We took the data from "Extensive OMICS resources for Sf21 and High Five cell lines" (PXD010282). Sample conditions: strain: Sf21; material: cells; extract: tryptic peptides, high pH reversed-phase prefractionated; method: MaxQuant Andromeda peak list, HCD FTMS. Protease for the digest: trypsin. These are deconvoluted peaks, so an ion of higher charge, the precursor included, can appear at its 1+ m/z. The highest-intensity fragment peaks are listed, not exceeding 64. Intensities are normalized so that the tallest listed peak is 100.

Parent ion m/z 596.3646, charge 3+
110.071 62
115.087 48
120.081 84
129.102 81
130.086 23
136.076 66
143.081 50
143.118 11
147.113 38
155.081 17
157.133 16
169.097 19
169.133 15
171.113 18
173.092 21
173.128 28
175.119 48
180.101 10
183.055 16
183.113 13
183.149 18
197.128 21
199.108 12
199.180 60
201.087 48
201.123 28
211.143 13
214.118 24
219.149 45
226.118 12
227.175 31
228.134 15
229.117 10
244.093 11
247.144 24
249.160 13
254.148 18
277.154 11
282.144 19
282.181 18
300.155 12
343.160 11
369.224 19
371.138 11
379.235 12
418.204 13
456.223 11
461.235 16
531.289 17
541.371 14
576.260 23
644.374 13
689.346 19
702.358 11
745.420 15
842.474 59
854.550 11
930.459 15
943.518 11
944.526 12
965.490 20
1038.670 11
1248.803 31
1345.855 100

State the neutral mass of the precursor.
Take the m/z, subtract 1.00728, multiply what remains by 3, and you get 1786.072 Da.

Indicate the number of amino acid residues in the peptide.
Number of residues: 18.

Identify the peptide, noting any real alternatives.
1. AAAEVPPIALANKPALLK (99%)

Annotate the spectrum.
1345.855 y13, 129.102 y1-H2O, 143.081 b2, 115.087 a2, 147.113 y1, 1248.803 y12, 214.118 b3, 130.086 y1-NH3, 282.144 AEV-H2O internal, 282.181 PIA internal, 541.371 y5, 379.235 PPIA internal, 300.155 AEV internal, 343.160 b4, 854.550 y8, 1038.670 y10